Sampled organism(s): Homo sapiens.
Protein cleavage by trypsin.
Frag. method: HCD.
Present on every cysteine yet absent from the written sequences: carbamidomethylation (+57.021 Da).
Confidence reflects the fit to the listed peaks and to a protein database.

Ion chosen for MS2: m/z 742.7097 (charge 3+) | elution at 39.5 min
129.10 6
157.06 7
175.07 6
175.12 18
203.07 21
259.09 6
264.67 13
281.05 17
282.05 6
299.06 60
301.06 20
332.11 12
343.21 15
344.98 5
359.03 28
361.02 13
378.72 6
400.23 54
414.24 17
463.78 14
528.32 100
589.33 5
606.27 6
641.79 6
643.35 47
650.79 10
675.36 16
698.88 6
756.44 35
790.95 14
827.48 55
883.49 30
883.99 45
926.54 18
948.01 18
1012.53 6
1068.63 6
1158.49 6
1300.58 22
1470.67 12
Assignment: SDEEGQALRGDAAVALN(deam)KGPAR (almost certain)
Modified residues: deamidation on N17; Molecular formula: C91H152N30O35; Monoisotopic mass: 2225.1036 Da; Bonds covered: 14 of 21; Protein match: Ras-related protein Rab-17 (RAB17, Q9H0T7); Protein positions: 184-205; Taxon: Homo sapiens
Ions assigned:
* 175.12 = y1
* 343.21 = y3
* 400.23 = y4
* 528.32 = y5
* 264.67 = y5²⁺
* 643.35 = y6
* 756.44 = y7
* 378.72 = y7²⁺
* 827.48 = y8
* 414.24 = y8²⁺
* 926.54 = y9
* 463.78 = y9²⁺
* 1068.63 = y11
* 698.88 = y14²⁺
* 790.95 = y16²⁺
* 883.49 = y18²⁺
* 948.01 = y19²⁺
* 1012.53 = y20²⁺
* 675.36 = y20³⁺
* 203.07 = b2
* 332.11 = b3
* 1158.49 = b11
* 1300.58 = b13
* 650.79 = b13²⁺
* 1470.67 = b15
* 606.27 = b12-H2O²⁺
* 641.79 = b13-H2O²⁺
* 175.07 = a2
* 259.09 = internal EE
* 883.99 = y18²⁺+i